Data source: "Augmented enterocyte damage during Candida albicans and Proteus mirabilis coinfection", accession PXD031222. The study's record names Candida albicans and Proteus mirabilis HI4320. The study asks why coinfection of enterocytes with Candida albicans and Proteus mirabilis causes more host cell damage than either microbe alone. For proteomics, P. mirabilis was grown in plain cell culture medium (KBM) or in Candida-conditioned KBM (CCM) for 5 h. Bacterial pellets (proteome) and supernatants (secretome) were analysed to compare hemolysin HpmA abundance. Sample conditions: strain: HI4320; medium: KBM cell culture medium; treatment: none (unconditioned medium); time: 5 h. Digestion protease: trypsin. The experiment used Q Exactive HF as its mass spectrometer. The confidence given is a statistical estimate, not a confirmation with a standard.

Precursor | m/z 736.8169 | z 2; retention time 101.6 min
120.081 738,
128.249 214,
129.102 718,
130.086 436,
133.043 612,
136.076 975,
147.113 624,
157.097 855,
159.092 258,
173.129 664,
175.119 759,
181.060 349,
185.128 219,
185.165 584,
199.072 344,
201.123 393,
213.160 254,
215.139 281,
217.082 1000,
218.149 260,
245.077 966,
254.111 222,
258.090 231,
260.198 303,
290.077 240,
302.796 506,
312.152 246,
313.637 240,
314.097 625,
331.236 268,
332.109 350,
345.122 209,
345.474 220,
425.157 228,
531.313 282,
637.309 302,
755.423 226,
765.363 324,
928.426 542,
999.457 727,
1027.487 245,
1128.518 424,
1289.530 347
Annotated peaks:
120.08: immonium F
133.04: immonium C(cam)
136.08: immonium Y
157.10: a2+
159.09: immonium W
175.12: y1+
345.12: b3+
637.31: y4+
765.36: y5+
928.43: y6+
999.46: y7+
1128.52: y8+
Candidate sequences:
- SPC(cam)EAYQEWFR: near certain
PTMs: carbamidomethylation on C3 | Error: +0.1 ppm | Share of listed intensity explained: 36% | Cleavages seen: 6 of 10 | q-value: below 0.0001 | Protein: Probable methyltransferase (PMI2948, B4EZQ0) | Position in protein: 133-143 | Protein's organism: Proteus mirabilis | Precursor neutral mass: 1471.619 Da